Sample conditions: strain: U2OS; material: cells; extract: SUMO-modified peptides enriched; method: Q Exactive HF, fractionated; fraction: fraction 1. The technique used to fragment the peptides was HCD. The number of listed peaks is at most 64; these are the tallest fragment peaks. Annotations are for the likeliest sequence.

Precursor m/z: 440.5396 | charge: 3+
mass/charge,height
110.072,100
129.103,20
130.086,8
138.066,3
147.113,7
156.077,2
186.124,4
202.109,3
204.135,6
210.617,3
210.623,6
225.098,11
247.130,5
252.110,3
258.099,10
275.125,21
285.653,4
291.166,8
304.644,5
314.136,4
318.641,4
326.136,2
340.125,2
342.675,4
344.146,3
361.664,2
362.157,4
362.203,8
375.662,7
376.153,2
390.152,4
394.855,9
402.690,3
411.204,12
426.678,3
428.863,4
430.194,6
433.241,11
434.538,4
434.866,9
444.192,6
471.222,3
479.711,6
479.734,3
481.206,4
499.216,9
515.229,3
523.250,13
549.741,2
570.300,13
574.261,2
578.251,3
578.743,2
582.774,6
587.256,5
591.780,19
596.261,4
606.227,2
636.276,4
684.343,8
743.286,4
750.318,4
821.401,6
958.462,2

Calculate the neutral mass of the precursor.
Result 1318.597 Da; calc: (m/z − 1.00728) × 3.

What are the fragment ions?
147.113 [y1 +K] | 204.135 [y2 +G] | 291.166 [y3 +S] | 362.203 [y4 +A] | 433.241 [y5 +A] | 570.300 [y6 +H] | 285.653 [y6^2] | 684.343 [y7 +N] | 342.675 [y7^2] | 821.401 [y8 +H] | 411.204 [y8^2] | 958.462 [y9 +H] | 479.734 [y9^2] | 523.250 [y10^2 +S] | 591.780 [y11^2 +H] | 394.855 [y11^3] | 275.125 [b2 +HH] | 138.066 [b2^2] | 362.157 [b3 +S] | 499.216 [b4 +H] | 636.276 [b5 +H] | 318.641 [b5^2] | 750.318 [b6 +N] | 375.662 [b6^2] | 444.192 [b7^2 +H] | 479.711 [b8^2 +A] | 515.229 [b9^2 +A] | 587.256 [b11^2 +SG] | 129.103 [y1-H2O] | 130.086 [y1-NH3] | 186.124 [y2-H2O] | 402.690 [y8-NH3^2] | 471.222 [y9-NH3^2] | 582.774 [y11-H2O^2] | 344.146 [b3-H2O] | 481.206 [b4-H2O] | 549.741 [b10-H2O^2] | 578.251 [b11-H2O^2] | 578.743 [b11-NH3^2] | 247.130 [a2] | 434.538 [parent-H2O^3] | 434.866 [parent-NH3^3] | 225.098 [int. HS] | 252.110 [int. HN] | 110.072 [immonium H]

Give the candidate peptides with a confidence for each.
1. HHSHHNHAASGK - 90%